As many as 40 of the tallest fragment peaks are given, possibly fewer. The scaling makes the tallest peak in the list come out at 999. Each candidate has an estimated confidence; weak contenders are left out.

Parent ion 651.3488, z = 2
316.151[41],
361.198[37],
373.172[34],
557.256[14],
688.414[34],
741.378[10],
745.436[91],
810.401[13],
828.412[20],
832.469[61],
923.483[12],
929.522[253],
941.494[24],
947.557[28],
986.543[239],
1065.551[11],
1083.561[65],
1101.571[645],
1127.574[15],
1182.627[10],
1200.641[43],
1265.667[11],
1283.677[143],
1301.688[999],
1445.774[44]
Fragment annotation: b3+ 316.151 | y2+ 361.198 | b4+ 373.172 | b6+ 557.256 | y4+ 688.414 | y5+ 745.436 | b8-H2O+ 810.401 | b8+ 828.412 | y6+ 832.469 | b9-H2O+ 923.483 | y7+ 929.522 | b9+ 941.494 | y8+ 986.543 | y9-H2O+ 1083.561 | y9+ 1101.571 | b10+ 1127.574 | y10-H2O+ 1182.627 | y10+ 1200.641 | precursor+ 1301.688
Peptide candidates:
1. TVDGPSGK[+86.0368]LWR [90%]
Monoisotopic mass: 1300.6775 Da; Mass error: +4.2 ppm; Order not shown by the fragments: none

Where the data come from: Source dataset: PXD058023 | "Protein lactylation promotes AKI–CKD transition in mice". Source organism: Mus musculus. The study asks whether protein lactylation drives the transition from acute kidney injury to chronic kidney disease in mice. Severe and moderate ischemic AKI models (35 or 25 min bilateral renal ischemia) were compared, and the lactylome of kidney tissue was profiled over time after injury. The sample: material: kidney. The protease here was trypsin. Source instrument: timsTOF Pro. The peak lists were processed by MaxQuant, which moves fragments of known charge to their 1+ m/z.